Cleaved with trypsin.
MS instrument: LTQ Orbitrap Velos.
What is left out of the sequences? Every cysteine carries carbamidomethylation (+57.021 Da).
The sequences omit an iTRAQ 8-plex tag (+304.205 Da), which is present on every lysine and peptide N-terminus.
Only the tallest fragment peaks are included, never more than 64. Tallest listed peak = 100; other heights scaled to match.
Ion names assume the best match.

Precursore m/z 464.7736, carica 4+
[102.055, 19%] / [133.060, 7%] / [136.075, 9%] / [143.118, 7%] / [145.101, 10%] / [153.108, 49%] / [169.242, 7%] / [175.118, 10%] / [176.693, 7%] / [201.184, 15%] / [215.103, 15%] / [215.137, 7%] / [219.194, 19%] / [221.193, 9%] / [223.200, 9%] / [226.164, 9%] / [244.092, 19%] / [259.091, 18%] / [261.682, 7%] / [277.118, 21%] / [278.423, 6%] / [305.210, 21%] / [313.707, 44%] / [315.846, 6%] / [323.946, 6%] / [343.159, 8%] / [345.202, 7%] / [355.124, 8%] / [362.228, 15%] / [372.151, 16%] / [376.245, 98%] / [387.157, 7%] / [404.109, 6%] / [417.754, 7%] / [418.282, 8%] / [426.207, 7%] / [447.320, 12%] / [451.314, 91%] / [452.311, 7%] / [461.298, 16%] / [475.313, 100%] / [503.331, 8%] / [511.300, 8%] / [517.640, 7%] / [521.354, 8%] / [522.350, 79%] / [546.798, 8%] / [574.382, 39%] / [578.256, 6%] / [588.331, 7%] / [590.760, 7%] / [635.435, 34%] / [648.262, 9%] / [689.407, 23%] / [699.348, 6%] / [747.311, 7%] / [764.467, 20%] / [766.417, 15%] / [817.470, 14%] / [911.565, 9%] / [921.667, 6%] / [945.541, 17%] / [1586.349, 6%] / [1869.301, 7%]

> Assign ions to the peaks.
- y_1, 451.314
- y_1²⁺, 226.164
- y_2, 522.350
- y_2²⁺, 261.682
- y_3, 635.435
- y_4, 764.467
- y_5, 911.565
- b_1, 376.245
- b_2, 475.313
- b_3, 574.382
- b_4, 689.407
- b_5, 817.470
- b_6, 945.541
- y_6-H2O²⁺, 511.300
- a_2, 447.320
- int. VD, 215.103
- int. DQ, 244.092
- int. FE, 277.118
- int. VDQ, 343.159
- int. DQQ, 372.151
- imm. E, 102.055
- whole tag, 305.210

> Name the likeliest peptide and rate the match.
* AVVDQQFELAK, probability 99%

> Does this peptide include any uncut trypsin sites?
Missed cleavages: none.